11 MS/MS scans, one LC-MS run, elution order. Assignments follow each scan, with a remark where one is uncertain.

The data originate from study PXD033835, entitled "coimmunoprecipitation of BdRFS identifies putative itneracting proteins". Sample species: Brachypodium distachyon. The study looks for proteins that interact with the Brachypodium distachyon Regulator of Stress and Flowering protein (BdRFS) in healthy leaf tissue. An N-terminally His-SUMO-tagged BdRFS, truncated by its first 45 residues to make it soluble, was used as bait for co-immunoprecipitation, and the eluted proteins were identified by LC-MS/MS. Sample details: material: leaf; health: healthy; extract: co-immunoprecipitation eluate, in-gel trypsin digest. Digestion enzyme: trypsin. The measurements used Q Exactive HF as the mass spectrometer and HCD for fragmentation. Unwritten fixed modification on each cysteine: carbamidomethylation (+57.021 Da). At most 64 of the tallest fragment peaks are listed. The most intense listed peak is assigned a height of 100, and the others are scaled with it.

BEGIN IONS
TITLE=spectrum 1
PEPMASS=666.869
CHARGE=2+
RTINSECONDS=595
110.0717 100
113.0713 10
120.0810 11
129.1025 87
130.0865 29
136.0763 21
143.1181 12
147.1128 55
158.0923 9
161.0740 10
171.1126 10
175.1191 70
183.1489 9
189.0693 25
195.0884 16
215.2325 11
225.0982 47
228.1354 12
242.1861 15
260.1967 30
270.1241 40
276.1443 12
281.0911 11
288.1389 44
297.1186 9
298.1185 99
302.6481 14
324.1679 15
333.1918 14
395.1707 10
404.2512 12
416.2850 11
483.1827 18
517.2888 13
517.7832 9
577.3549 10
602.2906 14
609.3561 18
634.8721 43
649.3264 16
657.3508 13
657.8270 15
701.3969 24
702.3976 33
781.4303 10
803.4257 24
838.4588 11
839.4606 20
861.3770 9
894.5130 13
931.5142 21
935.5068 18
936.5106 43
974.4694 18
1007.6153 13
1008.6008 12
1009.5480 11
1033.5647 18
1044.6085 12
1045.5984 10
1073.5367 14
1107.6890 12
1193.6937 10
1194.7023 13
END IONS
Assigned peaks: 147.1128 (y1); 260.1967 (y2); 404.2512 (y4); 803.4257 (y8); 931.5142 (y9); 1044.6085 (y10); 189.0693 (b2); 288.1389 (b3); 129.1025 (y1-H2O); 130.0865 (y1-NH3); 242.1861 (y2-H2O); 270.1241 (b3-H2O); 161.0740 (a2); 228.1354 (int(AVG))
Possible peptides:
- GMVLKNDAVGSIK via the M+1 peak | 45%
- another sequence or form | 55%

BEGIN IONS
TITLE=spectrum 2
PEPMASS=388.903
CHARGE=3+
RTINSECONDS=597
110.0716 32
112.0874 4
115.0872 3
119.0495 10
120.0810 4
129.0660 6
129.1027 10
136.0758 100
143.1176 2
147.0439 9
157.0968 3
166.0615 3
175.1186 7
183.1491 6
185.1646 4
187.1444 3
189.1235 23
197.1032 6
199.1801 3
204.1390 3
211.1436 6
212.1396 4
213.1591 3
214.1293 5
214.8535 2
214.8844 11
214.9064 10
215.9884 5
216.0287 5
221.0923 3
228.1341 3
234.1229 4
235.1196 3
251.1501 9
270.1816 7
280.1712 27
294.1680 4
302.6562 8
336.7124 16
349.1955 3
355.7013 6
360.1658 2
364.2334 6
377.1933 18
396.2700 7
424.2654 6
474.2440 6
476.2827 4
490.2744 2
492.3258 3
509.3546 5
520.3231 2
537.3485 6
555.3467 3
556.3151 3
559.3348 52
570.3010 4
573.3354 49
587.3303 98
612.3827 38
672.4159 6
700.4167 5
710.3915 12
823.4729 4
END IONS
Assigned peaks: 175.1186 (y1); 476.2827 (y4); 573.3354 (y5); 710.3915 (y6); 355.7013 (y6(2+)); 823.4729 (y7); 129.0660 (b2); 228.1341 (b3); 556.3151 (y5-NH3); 110.0716 (H immonium); 112.0874 (R-NH3 immonium)
Possible peptides:
- AGVLLHPTSLR via the M+1 peak | 99%
Modifications: none
From protein: 4-alpha-glucanotransferase (LOC100839794, A0A0Q3GVX8)
Order taken from the database: A1-G2, T8-L10

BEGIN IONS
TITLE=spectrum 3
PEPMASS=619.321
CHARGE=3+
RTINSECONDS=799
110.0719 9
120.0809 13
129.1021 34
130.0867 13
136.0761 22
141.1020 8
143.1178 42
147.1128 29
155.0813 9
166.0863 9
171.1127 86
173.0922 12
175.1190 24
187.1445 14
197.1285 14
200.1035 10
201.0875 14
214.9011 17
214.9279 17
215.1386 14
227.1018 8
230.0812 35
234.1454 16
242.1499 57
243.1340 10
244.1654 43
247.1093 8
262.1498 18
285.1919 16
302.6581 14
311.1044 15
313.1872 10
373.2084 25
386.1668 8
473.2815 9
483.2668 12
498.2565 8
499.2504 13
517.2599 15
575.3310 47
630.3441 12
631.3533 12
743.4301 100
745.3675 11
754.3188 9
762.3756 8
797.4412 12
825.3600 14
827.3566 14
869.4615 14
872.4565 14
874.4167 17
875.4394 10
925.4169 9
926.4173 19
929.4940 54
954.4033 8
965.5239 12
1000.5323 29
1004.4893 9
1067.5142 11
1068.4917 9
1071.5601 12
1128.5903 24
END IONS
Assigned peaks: 147.1128 (y1); 373.2084 (y3); 517.2599 (y5); 630.3441 (y6); 745.3675 (y7); 874.4167 (y8); 215.1386 (b2); 129.1021 (y1-H2O); 130.0867 (y1-NH3); 499.2504 (y5-H2O); 197.1285 (b2-H2O); 187.1445 (a2)
Possible peptides:
- LTNRPN(deam)ATIEDIGSPEK | 45%
- LTN(deam)RPNATIEDIGSPEK | 45%
From protein: PsbP C-terminal domain-containing protein (LOC100845273, I1HSL2)

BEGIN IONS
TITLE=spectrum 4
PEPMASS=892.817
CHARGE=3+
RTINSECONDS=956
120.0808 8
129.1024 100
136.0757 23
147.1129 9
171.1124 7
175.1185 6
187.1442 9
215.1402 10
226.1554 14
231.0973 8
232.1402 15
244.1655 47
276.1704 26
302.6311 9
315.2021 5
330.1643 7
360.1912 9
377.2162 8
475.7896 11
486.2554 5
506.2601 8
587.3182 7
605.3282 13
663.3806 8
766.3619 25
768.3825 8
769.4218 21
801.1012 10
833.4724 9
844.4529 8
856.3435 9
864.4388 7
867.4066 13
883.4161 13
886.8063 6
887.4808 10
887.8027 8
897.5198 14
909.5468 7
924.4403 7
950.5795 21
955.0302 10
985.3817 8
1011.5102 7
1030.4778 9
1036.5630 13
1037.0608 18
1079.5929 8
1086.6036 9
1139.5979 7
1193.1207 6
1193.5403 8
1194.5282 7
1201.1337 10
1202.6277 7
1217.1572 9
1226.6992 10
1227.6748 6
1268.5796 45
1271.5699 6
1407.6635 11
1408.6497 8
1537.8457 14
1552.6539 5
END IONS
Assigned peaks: 175.1185 (y1); 886.8063 (precursor-H2O(3+)); 120.0808 (F immonium)
Possible peptides:
- LLQPHTAFNLISIHKRSWSSANR | 30%
- another sequence or form | 70%

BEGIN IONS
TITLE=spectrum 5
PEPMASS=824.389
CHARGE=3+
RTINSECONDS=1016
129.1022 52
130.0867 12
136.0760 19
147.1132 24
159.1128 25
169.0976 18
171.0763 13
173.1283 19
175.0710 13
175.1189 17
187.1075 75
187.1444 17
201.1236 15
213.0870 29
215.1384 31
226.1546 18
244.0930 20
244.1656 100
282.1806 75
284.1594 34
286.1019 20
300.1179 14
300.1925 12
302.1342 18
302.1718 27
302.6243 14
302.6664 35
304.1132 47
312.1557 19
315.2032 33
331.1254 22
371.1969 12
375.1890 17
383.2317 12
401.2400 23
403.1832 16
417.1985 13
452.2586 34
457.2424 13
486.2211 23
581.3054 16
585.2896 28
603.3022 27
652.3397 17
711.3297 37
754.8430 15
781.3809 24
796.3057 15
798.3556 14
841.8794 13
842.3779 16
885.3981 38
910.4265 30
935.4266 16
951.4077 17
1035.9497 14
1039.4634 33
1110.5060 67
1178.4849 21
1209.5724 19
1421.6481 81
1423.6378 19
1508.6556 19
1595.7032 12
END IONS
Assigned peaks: 147.1132 (y1); 244.1656 (y2); 315.2032 (y3); 452.2586 (y4); 581.3054 (y5); 652.3397 (y6); 781.3809 (y7); 910.4265 (y8); 1039.4634 (y9); 1110.5060 (y10); 1209.5724 (y11); 1421.6481 (y13); 711.3297 (y13(2+)); 754.8430 (y14(2+)); 1595.7032 (y15); 798.3556 (y15(2+)); 841.8794 (y16(2+)); 885.3981 (y17(2+)); 1035.9497 (y20(2+)); 187.1075 (b2); 300.1925 (b3); 401.2400 (b4); 603.3022 (b6); 129.1022 (y1-H2O); 130.0867 (y1-NH3); 226.1546 (y2-H2O); 169.0976 (b2-H2O); 282.1806 (b3-H2O); 383.2317 (b4-H2O); 585.2896 (b6-H2O); 159.1128 (a2); 173.1283 (int(SL-CO)); 175.0710 (int(SS)); 187.1444 (int(LT-CO)); 201.1236 (int(SL)); 213.0870 (int(PD)); 215.1384 (int(LT)); 284.1594 (int(SLT-H2O)); 286.1019 (int(TSD-H2O)); 300.1179 (int(SPD)); 302.1342 (int(SDV)); 302.1718 (int(SLT)); 304.1132 (int(TSD)); 312.1557 (int(PDV)); 403.1832 (int(TSDV)); 417.1985 (int(LTSD)); 842.3779 (y16(2+) isotope)
Possible peptides:
- VSLTSDVSSSSPDVAEEEAEHAPK | 99%
Modifications: none
From protein: Ferredoxin thioredoxin reductase alpha chain domain-containing protein (LOC100826761, I1IBY2)
Order taken from the database: V1-S2, S5-D6, P12-D13

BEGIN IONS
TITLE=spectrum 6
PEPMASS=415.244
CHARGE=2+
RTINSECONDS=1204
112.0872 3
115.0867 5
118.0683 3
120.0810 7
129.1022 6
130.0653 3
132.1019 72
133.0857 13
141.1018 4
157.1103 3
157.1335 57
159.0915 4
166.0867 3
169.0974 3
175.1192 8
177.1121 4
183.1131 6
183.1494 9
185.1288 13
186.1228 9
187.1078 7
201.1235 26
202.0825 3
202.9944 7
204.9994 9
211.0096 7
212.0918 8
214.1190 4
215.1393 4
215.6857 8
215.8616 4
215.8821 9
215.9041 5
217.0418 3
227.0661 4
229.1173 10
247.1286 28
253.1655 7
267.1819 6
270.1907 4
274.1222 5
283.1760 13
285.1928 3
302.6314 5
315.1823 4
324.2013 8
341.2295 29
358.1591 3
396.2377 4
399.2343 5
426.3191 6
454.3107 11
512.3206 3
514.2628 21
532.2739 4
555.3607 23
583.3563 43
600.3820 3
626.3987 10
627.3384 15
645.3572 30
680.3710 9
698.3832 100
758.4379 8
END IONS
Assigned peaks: 132.1019 (y1); 247.1286 (y2); 645.3572 (y5); 758.4379 (y6); 185.1288 (b2); 341.2295 (b3); 454.3107 (b4); 583.3563 (b5); 698.3832 (b6); 229.1173 (y2-H2O); 358.1591 (y3-H2O); 324.2013 (b3-NH3); 283.1760 (b5-H2O(2+)); 680.3710 (b6-H2O); 157.1335 (a2); 426.3191 (a4); 555.3607 (a5); 270.1907 (int(LR)); 399.2343 (int(RLE)); 512.3206 (int(LRLE)); 514.2628 (int(RLED)); 112.0872 (R-NH3 immonium)
Possible peptides:
- ALRLEDL | 99%
Modifications: none
Order taken from the database: none

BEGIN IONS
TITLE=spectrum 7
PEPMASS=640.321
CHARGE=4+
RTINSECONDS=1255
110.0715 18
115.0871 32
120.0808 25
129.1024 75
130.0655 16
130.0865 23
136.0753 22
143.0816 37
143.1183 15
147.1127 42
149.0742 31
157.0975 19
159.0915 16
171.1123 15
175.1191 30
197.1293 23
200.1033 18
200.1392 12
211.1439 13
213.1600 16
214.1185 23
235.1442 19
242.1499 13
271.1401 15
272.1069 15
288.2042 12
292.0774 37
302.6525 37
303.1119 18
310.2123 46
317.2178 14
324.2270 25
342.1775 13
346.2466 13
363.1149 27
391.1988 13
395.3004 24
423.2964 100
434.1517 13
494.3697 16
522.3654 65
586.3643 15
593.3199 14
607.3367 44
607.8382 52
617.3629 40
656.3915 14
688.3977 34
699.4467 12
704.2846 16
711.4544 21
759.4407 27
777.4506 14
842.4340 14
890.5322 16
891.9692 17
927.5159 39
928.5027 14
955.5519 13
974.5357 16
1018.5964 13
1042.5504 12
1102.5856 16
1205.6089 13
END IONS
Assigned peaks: 147.1127 (y1); 346.2466 (y3); 617.3629 (y6); 688.3977 (y7); 759.4407 (y8); 927.5159 (y10); 1042.5504 (y11); 1205.6089 (y12); 842.4340 (y16(2+)); 891.9692 (y17(2+)); 292.0774 (b2); 363.1149 (b3); 434.1517 (b4); 704.2846 (b8); 129.1024 (y1-H2O); 130.0865 (y1-NH3); 200.1033 (int(AAG)); 214.1185 (int(AAA)); 242.1499 (int(AAV)); 271.1401 (int(AAAG)); 303.1119 (int(CAA)); 110.0715 (H immonium); 136.0753 (Y immonium)
Possible peptides:
- MCAAAAGAAVEIVHYDPAAAGVDAKK via the M+1 peak | 99%
Modifications: only the fixed ones
From protein: NAD-dependent epimerase/dehydratase domain-containing protein (LOC100829026, I1H2M6)
Order taken from the database: M1-C2, A5-A8, E11-H14, P17-A18, G21-D23, A24-K25

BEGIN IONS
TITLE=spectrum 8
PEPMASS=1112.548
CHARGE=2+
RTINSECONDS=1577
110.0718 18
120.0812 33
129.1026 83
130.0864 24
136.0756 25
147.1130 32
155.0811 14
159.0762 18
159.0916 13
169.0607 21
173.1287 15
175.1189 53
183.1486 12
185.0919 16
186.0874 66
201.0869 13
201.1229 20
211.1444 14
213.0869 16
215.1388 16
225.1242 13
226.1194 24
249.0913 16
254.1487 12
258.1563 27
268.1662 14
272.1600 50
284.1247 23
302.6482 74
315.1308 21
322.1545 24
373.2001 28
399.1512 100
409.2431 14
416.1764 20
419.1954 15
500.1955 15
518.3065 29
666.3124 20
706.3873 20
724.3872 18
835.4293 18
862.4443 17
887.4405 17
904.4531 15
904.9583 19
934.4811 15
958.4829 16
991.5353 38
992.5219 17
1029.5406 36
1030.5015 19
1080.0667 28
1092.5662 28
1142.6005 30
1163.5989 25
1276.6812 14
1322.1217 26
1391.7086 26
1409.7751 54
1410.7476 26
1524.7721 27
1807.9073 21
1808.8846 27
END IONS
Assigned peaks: 147.1130 (y1); 409.2431 (y3); 724.3872 (y6); 887.4405 (y7); 958.4829 (y8); 1029.5406 (y9); 1142.6005 (y10); 1409.7751 (y13); 1524.7721 (y14); 1807.9073 (y17); 904.4531 (y17(2+)); 186.0874 (b2); 315.1308 (b3); 416.1764 (b4); 129.1026 (y1-H2O); 130.0864 (y1-NH3); 706.3873 (y6-H2O); 169.0607 (b2-NH3); 399.1512 (b4-NH3); 268.1662 (int(PAV)); 284.1247 (int(PGE)); 136.0756 (Y immonium); 904.9583 (y17(2+) isotope)
Possible peptides:
- GQETPGEDPAVIAAYSVEYVK via the M+1 peak | 99%
Modifications: none
From protein: Fibronectin type III-like domain-containing protein (LOC100836300, A0A0Q3P4M8)
Order taken from the database: G1-Q2, P5-E7, P9-V11, S16-E18, Y19-V20

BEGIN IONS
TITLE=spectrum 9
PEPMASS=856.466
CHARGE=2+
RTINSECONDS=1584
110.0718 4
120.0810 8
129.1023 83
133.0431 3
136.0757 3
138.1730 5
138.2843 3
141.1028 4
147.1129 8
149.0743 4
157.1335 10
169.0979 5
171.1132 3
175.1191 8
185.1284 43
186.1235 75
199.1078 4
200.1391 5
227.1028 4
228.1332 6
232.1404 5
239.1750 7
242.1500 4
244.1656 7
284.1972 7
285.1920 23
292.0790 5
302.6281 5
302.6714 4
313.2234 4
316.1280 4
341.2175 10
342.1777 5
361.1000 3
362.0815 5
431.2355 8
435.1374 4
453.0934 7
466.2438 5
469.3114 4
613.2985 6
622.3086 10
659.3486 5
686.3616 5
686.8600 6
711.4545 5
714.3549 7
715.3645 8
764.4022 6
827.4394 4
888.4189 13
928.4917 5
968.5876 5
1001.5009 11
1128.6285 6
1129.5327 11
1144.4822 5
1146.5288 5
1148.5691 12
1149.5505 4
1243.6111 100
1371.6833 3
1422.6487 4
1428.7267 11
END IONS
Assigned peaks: 175.1191 (y1); 232.1404 (y2); 466.2438 (y4); 714.3549 (y6); 827.4394 (y7); 928.4917 (y8); 1243.6111 (y10); 622.3086 (y10(2+)); 686.3616 (y11(2+)); 1428.7267 (y12); 764.4022 (y13(2+)); 185.1284 (b2); 284.1972 (b3); 341.2175 (b4); 469.3114 (b5); 1129.5327 (y9-NH3); 157.1335 (a2); 313.2234 (a4); 171.1132 (int(AV)); 186.1235 (int(GK)); 228.1332 (int(AVG)); 285.1920 (int(VGK)); 316.1280 (int(PW(diox))); 120.0810 (F immonium); 686.8600 (y11(2+) isotope)
Possible peptides:
- LAVGKPW(diox)TLTFSFGR | 90%
Modifications: dioxidation on W7
From protein: Fructose-bisphosphate aldolase (LOC100832935, I1GXE4)
Order taken from the database: L1-A2, P6-W7, T10-F11, S12-F13

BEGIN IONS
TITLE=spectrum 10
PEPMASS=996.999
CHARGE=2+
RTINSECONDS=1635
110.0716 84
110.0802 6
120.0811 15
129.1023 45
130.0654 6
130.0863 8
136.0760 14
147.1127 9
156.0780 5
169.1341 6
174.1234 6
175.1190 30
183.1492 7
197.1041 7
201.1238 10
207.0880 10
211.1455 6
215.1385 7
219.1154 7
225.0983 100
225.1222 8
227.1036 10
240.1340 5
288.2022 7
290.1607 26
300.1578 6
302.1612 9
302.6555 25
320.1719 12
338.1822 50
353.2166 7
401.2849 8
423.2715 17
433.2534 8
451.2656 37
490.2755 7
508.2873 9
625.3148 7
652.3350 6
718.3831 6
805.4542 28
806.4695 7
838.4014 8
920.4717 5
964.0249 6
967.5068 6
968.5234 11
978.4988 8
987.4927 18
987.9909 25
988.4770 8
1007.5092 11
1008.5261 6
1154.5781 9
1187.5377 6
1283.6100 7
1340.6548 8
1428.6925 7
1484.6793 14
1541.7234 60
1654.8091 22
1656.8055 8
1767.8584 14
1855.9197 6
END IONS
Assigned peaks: 175.1190 (y1); 288.2022 (y2); 401.2849 (y3); 805.4542 (y6); 920.4717 (y7); 1007.5092 (y8); 1154.5781 (y9); 1283.6100 (y10); 1340.6548 (y11); 1484.6793 (y13); 1541.7234 (y14); 1654.8091 (y15); 1767.8584 (y16); 225.0983 (b2); 338.1822 (b3); 451.2656 (b4); 508.2873 (b5); 652.3350 (b7); 838.4014 (b9); 1187.5377 (b12); 207.0880 (b2-H2O); 320.1719 (b3-H2O); 433.2534 (b4-H2O); 490.2755 (b5-H2O); 197.1041 (a2); 423.2715 (a4); 987.4927 (precursor-H2O(2+)); 987.9909 (precursor-NH3(2+)); 201.1238 (int(SL)); 110.0716 (H immonium); 120.0811 (F immonium)
Possible peptides:
- HSLIGGSGEFSDFQEILR via the M+1 peak | 99%
Modifications: none
From protein: Proteasome subunit beta (LOC100831784, I1IRU0)
Order taken from the database: H1-S2, G6-S7, F13-E15

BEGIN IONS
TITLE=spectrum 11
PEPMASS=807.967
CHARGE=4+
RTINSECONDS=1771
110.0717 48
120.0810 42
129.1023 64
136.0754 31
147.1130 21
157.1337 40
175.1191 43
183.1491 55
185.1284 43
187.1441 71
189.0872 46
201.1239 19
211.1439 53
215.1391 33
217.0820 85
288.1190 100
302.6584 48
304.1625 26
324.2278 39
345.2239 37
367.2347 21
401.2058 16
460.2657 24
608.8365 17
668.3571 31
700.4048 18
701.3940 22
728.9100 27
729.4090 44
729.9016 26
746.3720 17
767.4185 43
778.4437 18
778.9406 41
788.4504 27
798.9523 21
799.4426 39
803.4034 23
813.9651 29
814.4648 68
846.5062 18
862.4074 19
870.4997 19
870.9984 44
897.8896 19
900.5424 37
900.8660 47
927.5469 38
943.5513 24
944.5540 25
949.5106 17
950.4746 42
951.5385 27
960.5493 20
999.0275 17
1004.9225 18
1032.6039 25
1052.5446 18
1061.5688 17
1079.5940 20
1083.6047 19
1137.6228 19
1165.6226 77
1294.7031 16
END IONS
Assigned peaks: 175.1191 (y1); 345.2239 (y3); 701.3940 (y6); 814.4648 (y7); 951.5385 (y8); 1079.5940 (y9); 608.8365 (y10(2+)); 729.4090 (y13(2+)); 778.9406 (y14(2+)); 870.9984 (y16(2+)); 927.5469 (y17(2+)); 1032.6039 (y19(2+)); 900.5424 (y25(3+)); 943.5513 (y26(3+)); 1004.9225 (y28(3+)); 217.0820 (b2); 288.1190 (b3); 401.2058 (b4); 1052.5446 (b10); 1165.6226 (b11); 189.0872 (a2); 1137.6228 (a11); 157.1337 (int(AL-CO)); 183.1491 (int(IP-CO)); 185.1284 (int(AL)); 211.1439 (int(IP)); 324.2278 (int(IPI)); 110.0717 (H immonium)
Possible peptides:
- SEALEPTRPAIPILLAVGAIHQHLIQN(deam)GLR | 95%
Modifications: deamidation on N27
From protein: glutamate synthase (ferredoxin) (LOC100827937, I1GRK9)
Order taken from the database: S1-E2, P6-A10, P12-I13, L15-A16, G18-I20, I25-N27, G28-L29